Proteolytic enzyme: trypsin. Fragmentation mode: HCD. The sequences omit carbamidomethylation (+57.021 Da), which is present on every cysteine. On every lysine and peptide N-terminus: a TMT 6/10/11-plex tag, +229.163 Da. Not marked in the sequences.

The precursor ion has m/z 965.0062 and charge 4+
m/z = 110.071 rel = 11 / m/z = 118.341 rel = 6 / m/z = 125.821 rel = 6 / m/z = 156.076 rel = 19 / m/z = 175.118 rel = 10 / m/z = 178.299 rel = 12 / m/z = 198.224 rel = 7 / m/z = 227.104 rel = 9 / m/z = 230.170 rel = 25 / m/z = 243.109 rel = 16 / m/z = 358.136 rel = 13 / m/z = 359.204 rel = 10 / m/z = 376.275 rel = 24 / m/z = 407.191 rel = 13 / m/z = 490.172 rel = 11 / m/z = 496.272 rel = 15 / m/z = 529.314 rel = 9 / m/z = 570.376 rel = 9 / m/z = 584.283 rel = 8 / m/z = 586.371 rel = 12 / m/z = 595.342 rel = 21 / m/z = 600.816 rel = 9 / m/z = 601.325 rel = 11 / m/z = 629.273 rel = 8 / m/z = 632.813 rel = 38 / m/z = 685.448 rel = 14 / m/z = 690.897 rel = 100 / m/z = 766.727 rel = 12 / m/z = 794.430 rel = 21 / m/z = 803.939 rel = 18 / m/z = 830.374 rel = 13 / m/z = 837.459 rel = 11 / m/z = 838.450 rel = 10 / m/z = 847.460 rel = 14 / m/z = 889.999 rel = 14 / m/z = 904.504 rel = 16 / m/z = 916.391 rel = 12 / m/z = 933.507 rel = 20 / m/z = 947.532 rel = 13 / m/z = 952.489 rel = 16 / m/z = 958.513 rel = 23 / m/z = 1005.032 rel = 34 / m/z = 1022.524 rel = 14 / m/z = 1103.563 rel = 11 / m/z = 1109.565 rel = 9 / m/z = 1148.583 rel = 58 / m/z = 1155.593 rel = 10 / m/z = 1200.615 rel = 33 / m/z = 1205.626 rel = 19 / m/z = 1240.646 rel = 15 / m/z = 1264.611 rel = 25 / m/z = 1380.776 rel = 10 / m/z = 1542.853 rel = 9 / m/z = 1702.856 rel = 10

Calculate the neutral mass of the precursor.
Subtract 1.00728 from the m/z and multiply the result by 4: 3855.996 Da.

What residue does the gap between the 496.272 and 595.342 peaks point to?
The match is valine (V): gap 99.070, residue mass 99.068.

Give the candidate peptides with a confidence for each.
EHVLEDAKPESISDTADLALPPEM(ox)PILIDSH (95%)

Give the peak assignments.
ion	m/z
b8 2+	690.897
b17 2+	1148.583
y11 2+	632.813
b14 2+	1005.032
y11-CH4SO	1200.615
whole tag	230.170
y11	1264.611
y7	794.430
b3	595.342
y1	156.076
b29 3+	1205.626
b10 2+	803.939
b6	952.489
y2	243.109
b2	496.272
b19 2+	1240.646
b11 2+	847.460
y3	358.136
b13 2+	947.532
imm(H)	110.071
y10-CH4SO	1103.563
b5	837.459
b8	1380.776
b11-H2O 2+	838.450
y11-CH4SO 2+	600.816
y4-H2O 2+	227.104
int(PESISD)	629.273
y10 2+	584.283

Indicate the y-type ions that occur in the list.
y1, y2, y3, y7, y10 and y11.

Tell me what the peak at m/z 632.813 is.
m/z 632.813: y11 2+, the last 11 residues (PPEMPILIDSH), charge 2+.

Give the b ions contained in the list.
b2, b3, b5, b6, b8, b10, b11, b13, b14, b17, b19 and b29.

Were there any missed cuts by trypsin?
None.